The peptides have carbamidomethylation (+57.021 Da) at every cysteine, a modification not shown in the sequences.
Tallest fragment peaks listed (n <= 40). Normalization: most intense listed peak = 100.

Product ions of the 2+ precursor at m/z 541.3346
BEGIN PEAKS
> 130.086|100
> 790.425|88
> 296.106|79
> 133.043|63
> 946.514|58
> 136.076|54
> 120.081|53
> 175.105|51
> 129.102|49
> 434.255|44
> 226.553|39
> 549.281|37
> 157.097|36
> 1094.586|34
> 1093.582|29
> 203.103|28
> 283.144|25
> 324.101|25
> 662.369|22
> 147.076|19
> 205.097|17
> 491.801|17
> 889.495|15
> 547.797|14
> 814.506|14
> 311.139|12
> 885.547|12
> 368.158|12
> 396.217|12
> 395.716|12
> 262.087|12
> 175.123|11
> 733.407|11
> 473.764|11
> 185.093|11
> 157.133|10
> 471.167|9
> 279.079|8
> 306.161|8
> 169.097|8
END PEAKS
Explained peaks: 814.506 y8 | 885.547 y9 | 491.801 y10 2+ | 129.102 y1-H2O | 130.086 y1-NH3
Suggested sequence: VPAGLEGVIVK
Conf.: highly likely
Runners-up: none
Error: +0.3 ppm | Cleavages seen: 3 of 10 | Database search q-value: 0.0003 | Order not shown by the fragments: G4-K11
Likely also present: TTCYFGVGAIDKMR (3+, m/z 540.26): 203.103 b2 | 306.161 y2 | 434.255 y3 | 549.281 y4 | 662.369 y5 | 733.407 y6 | 790.425 y7 | 889.495 y8 | 946.514 y9 | 1093.582 y10

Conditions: The sample was obtained from Fervidobacterium pennivorans DSM 9078. Conditions of this sample: strain: DSM 9078; genome: CP003260. Proteins were subjected to digestion with trypsin. Instrument = Orbitrap Exploris 480.